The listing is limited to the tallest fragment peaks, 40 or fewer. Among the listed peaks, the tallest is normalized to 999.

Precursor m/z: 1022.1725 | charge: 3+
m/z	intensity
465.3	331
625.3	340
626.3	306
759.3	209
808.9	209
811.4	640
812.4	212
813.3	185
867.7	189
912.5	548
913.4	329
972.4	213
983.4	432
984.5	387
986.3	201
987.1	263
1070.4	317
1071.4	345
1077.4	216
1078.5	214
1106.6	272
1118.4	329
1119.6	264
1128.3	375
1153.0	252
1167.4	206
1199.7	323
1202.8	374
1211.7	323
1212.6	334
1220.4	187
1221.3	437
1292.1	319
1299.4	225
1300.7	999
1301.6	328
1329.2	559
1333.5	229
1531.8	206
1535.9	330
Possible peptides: {"TAFQEALDAAGDK(+4)LVVVDFSATWC(cam)GPC(cam)K(+4)": "90%"}
Modified residues: a SILAC label on K13, carbamidomethylation on C24, carbamidomethylation on C27 and a SILAC label on K28 | Elemental formula: C135H198[2H]8N34O43S2 | Theoretical neutral mass: 3063.4922 Da | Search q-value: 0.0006 | Source protein: Thioredoxin (TXN, P10599) | Organism: Homo sapiens
Marked peaks: 465.3 (y4) | 625.3 (y5) | 759.3 (b15-H2O²⁺ or b15-NH3²⁺) | 808.9 (b16-NH3²⁺ or b16-H2O²⁺) | 811.4 (y6) | 812.4 (y6+i) | 912.5 (y7) | 913.4 (y7+i) | 983.4 (y8) | 1070.4 (y9) | 1077.4 (b21²⁺) | 1153.0 (y21²⁺) | 1211.7 (b23-H2O²⁺) | 1300.7 (b24²⁺) | 1329.2 (b25²⁺)

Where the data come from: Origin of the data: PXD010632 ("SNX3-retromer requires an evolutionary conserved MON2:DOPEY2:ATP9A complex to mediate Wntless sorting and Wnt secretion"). The sample was obtained from Homo sapiens. Sample conditions: strain: RPE-1; material: cell lysate; extract: GFP nanotrap immunoprecipitation; silac channels: GFP (light), GFP-SNX3 (medium), GFP-SNX12 (heavy). Proteins were proteolysed with trypsin. Spectra from LTQ Orbitrap Velos, fragmentation method CID. Fragments were measured at unit resolution, so match them within 0.5 m/z.